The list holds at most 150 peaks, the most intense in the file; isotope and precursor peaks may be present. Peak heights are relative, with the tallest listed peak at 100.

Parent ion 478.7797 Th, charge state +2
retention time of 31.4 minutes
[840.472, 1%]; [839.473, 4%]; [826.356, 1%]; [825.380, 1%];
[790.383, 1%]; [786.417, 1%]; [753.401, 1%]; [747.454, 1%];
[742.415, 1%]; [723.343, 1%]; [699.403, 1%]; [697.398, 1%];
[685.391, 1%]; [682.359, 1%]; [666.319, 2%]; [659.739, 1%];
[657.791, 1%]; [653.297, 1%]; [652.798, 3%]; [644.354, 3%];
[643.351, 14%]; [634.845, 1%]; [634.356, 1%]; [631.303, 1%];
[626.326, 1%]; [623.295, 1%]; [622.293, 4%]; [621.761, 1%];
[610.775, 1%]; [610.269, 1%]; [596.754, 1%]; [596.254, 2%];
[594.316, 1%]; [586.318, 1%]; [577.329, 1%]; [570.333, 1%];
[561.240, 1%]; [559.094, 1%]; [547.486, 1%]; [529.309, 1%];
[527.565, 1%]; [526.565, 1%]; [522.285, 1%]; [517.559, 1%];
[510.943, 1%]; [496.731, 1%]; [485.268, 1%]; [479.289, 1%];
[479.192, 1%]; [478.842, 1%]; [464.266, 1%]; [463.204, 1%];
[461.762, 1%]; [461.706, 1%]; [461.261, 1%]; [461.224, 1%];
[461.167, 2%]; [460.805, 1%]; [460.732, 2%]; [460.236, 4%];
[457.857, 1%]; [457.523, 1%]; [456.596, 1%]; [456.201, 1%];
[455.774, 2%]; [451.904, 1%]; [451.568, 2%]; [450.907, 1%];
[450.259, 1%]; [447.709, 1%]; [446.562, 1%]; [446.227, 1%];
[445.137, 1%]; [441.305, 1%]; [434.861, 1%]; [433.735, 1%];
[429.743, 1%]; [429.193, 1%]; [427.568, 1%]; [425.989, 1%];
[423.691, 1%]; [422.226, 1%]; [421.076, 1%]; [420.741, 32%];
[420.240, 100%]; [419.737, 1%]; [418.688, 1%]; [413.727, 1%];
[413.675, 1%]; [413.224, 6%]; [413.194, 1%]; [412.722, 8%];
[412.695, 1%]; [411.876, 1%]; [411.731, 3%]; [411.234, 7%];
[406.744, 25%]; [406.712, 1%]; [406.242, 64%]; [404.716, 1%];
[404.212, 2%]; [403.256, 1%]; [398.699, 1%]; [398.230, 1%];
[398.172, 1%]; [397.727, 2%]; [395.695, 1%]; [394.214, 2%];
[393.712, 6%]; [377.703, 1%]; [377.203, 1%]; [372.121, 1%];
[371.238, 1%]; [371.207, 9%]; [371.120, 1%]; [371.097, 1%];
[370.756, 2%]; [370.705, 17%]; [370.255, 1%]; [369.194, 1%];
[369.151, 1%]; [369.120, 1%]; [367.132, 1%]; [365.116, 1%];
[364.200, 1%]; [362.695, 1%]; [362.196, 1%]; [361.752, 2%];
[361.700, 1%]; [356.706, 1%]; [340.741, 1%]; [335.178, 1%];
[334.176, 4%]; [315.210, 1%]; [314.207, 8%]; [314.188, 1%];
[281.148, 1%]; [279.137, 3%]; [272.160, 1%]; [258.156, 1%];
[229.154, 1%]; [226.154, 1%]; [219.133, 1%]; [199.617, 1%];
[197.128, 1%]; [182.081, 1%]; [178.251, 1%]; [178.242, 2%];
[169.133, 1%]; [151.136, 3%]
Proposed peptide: TRITGNPVV
Probability correct: 99%
Alternatives: -
Calculated mass: 955.5451 Da | Mass error: -0.2 ppm | Explained intensity: 45% | Backbone bonds with an ion: 7 of 8 | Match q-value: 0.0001 | Protein match: Helicase MOV-10 (MOV10, Q9HCE1) | Residues: 259-267 | Protein's organism: Homo sapiens
Explained peaks:
169.133  PV-CO internal
197.128  PV internal
258.156  b2
272.160  ITG internal
314.207  y3
315.210  y3 iso1
361.700  b7-H2O++
362.196  b7-NH3++
370.705  b7++
371.238  b3
411.234  b8-H2O++
419.737  y8-NH3++
420.240  b8++
420.741  b8++ iso1
485.268  y5
529.309  b5
586.318  y6
626.326  b6-NH3
643.351  b6
644.354  b6 iso1
699.403  y7
839.473  b8
840.472  b8 iso1

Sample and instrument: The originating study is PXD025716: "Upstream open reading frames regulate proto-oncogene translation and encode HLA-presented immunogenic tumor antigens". Taxonomy: Homo sapiens. HLA class I immunoaffinity purification with pan-HLA antibody W6/32 from CD34-enriched progenitor cells; peptides separated on 25 cm PepMap nano-LC column, 90 min gradient, Orbitrap Fusion Lumos, data-dependent top-speed CID, m/z 400–650. Experimental condition: material: CD34-enriched hematopoietic progenitor cells from mobilized blood; clinical group: benign (no hematological malignancy); extract: HLA class I peptides (W6/32 immunoaffinity); method: nano-LC-MS/MS, Orbitrap Fusion Lumos, CID, positive. A protease was not used on the sample before the peptides were measured. Fragmentation | CID.